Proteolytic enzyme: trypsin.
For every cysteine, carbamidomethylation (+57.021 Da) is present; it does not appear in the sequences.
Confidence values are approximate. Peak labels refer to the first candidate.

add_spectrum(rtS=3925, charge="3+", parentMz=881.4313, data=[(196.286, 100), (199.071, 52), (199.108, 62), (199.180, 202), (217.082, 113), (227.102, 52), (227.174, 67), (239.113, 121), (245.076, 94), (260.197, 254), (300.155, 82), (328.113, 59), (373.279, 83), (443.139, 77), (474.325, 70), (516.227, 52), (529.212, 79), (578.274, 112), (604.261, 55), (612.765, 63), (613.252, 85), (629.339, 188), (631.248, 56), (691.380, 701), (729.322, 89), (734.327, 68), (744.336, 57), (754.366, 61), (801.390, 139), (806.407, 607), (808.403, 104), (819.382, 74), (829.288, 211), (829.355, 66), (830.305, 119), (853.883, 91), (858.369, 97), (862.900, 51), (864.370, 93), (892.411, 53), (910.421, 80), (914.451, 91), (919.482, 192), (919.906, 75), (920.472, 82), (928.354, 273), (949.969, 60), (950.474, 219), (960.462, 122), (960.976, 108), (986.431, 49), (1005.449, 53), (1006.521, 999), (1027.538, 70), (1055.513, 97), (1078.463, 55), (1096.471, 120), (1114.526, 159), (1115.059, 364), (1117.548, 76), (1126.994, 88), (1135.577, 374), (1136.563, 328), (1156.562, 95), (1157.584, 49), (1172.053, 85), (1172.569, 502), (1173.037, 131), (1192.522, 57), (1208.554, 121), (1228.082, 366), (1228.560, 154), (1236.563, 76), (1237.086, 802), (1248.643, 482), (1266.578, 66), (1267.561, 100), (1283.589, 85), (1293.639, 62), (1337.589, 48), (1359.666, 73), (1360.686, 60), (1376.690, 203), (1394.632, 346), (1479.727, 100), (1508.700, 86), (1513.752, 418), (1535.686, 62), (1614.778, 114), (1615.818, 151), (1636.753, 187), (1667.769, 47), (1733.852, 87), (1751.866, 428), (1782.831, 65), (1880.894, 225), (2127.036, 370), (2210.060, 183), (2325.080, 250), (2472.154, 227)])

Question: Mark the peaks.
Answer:
199.07 → DT-H2O internal
199.18 → II-CO internal
217.08 → DT internal
227.17 → II internal
239.11 → HT internal
245.08 → ED internal
260.20 → y2
300.16 → b3
373.28 → y3
474.33 → y4
516.23 → b5
613.25 → b6-H2O
631.25 → b6
691.38 → y6
744.34 → b7
754.37 → b13^2
806.41 → y7
853.88 → b15-NH3^2
910.42 → b16-NH3^2
919.48 → y8
949.97 → y16^2
1006.52 → y9
1055.51 → y18-NH3^2
1114.53 → y19^2
1117.55 → y10-H2O
1126.99 → b20-NH3^2
1135.58 → y10
1172.05 → y20^2
1228.08 → y21-NH3^2
1236.56 → y21^2
1248.64 → y11
1266.58 → b11
1359.67 → y12-NH3
1376.69 → y12
1394.63 → b12
1513.75 → y13
1614.78 → y14
1636.75 → b14
1733.85 → y15-H2O
1751.87 → y15
1880.89 → y16-H2O
2127.04 → y18
2210.06 → y19-H2O
2325.08 → y20-H2O
2472.15 → y21

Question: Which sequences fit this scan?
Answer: GIEDTDLFHTHQLESIDGCTIIK (0.99)
Apparently also in the isolation window: HM(+15.99)DWNEVPEGTGSSVNVSTWHEIIGDSPAAAGR (4+), giving b6 829.29, b7 928.35, y13 1293.64, y14 1479.73